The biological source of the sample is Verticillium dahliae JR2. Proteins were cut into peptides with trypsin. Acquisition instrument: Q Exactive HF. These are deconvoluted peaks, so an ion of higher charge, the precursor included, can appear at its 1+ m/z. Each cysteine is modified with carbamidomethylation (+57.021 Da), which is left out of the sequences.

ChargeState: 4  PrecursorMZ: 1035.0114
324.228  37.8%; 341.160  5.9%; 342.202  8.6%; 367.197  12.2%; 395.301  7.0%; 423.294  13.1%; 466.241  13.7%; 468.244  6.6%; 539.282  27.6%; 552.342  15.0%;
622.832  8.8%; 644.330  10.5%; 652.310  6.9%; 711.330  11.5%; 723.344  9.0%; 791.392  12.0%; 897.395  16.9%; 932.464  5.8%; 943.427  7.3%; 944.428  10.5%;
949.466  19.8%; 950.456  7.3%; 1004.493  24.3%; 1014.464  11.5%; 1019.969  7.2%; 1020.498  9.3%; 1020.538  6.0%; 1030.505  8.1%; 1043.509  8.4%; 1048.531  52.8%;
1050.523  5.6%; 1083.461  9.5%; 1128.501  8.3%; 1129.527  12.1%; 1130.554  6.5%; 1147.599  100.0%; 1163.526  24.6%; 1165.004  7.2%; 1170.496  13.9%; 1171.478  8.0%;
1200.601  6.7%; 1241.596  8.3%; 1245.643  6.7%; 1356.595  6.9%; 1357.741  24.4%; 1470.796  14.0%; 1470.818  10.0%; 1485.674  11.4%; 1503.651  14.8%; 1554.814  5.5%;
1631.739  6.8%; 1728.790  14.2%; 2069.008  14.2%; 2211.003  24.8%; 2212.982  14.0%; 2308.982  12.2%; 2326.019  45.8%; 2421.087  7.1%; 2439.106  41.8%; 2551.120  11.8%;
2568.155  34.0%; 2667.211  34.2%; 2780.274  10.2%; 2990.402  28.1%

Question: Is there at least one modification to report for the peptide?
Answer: None to report.

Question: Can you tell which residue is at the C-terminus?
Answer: Lysine (K).

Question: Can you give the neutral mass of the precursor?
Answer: 4136.016 Da, where the mass equals 4 times (m/z − 1.00728).

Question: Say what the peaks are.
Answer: int PIL (324.23), int LVE (342.20), y(3) (367.20), int VPIL (423.29), y(4) (468.24), y(5) (539.28), int PILVE (552.34), b(12)^2+ (622.83), b(6) (644.33), y(7) (711.33), b(7) (791.39), y(9) (897.40), b(9) (949.47), y(20)^2+ (1019.97), a(10) (1020.54), y(30)^3+ (1030.51), b(10) (1048.53), y(11) (1083.46), b(11)-NH3 (1130.55), b(11) (1147.60), y(23)^2+ (1163.53), y(12) (1170.50), y(14) (1356.60), b(13) (1357.74), b(14) (1470.82), y(15)-H2O (1485.67), y(15) (1503.65), y(16) (1631.74), prec^2+ (2069.01), y(22) (2211.00), y(23)-NH3 (2308.98), y(23) (2326.02), y(24)-H2O (2421.09), y(24) (2439.11), y(25)-NH3 (2551.12), y(25) (2568.16), y(26) (2667.21), y(27) (2780.27), y(29) (2990.40)

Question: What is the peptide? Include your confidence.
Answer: SKGEELFTGVVPILVELDGDVNGHKFSVSGEGEGDATYGK
Chance of being right: 99%

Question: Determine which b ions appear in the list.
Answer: b6, b7, b9, b10, b11, b12, b13 and b14.